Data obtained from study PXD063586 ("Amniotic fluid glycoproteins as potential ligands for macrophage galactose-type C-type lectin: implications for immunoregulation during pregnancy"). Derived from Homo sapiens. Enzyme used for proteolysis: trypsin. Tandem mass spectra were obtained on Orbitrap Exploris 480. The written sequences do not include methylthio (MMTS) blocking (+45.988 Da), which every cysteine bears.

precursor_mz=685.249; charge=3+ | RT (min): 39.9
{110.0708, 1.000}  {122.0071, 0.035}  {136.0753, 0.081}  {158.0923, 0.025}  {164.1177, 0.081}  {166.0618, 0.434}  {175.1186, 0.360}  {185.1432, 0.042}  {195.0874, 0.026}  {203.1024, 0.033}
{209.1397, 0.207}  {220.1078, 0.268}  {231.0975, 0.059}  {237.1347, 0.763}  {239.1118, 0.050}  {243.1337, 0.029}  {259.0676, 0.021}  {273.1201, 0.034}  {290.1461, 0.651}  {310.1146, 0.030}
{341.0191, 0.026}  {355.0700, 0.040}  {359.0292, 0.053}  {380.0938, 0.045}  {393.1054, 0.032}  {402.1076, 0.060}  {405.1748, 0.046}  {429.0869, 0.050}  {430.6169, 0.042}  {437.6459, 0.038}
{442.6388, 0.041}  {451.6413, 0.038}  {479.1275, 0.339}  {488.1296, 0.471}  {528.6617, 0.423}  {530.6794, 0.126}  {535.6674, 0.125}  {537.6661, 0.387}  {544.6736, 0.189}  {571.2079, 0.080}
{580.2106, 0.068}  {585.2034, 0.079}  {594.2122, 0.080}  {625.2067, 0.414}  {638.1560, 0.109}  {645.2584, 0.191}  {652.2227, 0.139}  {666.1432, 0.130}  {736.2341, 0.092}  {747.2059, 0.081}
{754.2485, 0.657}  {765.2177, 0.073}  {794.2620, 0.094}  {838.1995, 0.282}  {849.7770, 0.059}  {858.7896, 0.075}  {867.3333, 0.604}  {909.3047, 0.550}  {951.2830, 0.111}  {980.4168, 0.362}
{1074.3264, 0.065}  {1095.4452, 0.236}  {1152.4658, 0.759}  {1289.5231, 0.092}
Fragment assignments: 110.0708 imm H | 158.0923 y(1)-NH3 | 175.1186 y(1) | 195.0874 int(HG) | 203.1024 int(TE-CO) | 209.1397 a(2) | 231.0975 int(TE) | 237.1347 b(2) | 239.1118 int(HT) | 243.1337 int(LE) | 273.1201 y(2)-NH3 | 290.1461 y(2) | 310.1146 int(HGD) | 380.0938 int(TEC) | 405.1748 y(3) | 442.6388 b(7)-H2O²⁺ | 451.6413 b(7)²⁺ | 528.6617 b(9)-H2O²⁺ | 537.6661 b(9)²⁺ | 585.2034 b(10)-H2O²⁺ | 594.2122 b(10)²⁺ | 625.2067 y(5) | 652.2227 y(16)³⁺ | 736.2341 y(6)-H2O | 747.2059 b(6)-H2O | 754.2485 y(6) | 765.2177 b(6) | 794.2620 y(13)²⁺ | 849.7770 y(14)-H2O²⁺ | 858.7896 y(14)²⁺ | 867.3333 y(7) | 909.3047 y(15)²⁺ | 980.4168 y(8) | 1074.3264 b(9) | 1095.4452 y(9) | 1152.4658 y(10) | 1289.5231 y(11)
Top candidate: VHTECCHGDLLECADDR - 99%
PTMs: only the fixed ones; Elemental formula: C78H124N24O29S6; Calculated monoisotopic mass: 2052.7290 Da; Matched intensity: 71%; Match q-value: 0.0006; Source protein: Albumin (ALB, P02768); Protein's organism: Homo sapiens; Order taken from the database: C13-A14